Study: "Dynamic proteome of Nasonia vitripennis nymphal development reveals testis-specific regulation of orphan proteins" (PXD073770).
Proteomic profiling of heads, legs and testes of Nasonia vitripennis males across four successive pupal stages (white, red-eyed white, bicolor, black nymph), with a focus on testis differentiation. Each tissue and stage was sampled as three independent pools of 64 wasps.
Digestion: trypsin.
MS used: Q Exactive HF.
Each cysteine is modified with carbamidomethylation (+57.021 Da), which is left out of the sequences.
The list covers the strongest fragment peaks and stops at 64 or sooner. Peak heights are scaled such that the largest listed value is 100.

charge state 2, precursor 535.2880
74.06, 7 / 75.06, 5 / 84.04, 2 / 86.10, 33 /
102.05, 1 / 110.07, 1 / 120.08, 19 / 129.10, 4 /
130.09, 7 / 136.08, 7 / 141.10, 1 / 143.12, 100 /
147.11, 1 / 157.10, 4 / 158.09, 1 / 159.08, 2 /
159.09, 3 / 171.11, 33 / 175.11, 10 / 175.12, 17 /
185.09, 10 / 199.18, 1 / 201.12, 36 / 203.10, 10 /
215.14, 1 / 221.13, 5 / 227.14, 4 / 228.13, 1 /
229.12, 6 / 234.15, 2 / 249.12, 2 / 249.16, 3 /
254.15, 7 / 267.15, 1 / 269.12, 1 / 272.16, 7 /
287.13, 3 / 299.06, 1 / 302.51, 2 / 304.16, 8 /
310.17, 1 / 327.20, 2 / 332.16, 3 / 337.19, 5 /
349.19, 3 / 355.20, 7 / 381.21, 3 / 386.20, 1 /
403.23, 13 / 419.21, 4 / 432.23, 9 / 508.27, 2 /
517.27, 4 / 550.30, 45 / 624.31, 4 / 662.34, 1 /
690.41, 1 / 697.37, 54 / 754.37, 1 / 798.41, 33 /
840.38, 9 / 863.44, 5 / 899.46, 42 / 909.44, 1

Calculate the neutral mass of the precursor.
Result 1068.561 Da; calc: (m/z − 1.00728) × 2.

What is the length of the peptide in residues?
9 residues long.

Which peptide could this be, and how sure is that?
GITTFFVER - 0.99

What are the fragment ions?
74.06 imm(T)
84.04 imm(E-H2O)
86.10 imm(L/I)
102.05 imm(E)
120.08 imm(F)
143.12 a2
158.09 y1-NH3
171.11 b2
175.11 int(TT-CO)
185.09 int(TT-H2O)
201.12 int(VE-CO)
203.10 int(TT)
215.14 int(IT)
221.13 int(TF-CO)
229.12 int(VE)
249.12 int(TF)
254.15 b3-H2O
272.16 b3
287.13 y2-NH3
304.16 y2
349.19 y5^2+
355.20 b4-H2O
386.20 y3-NH3
403.23 y3
550.30 y4
697.37 y5
798.41 y6
899.46 y7

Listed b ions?
b2 and b3.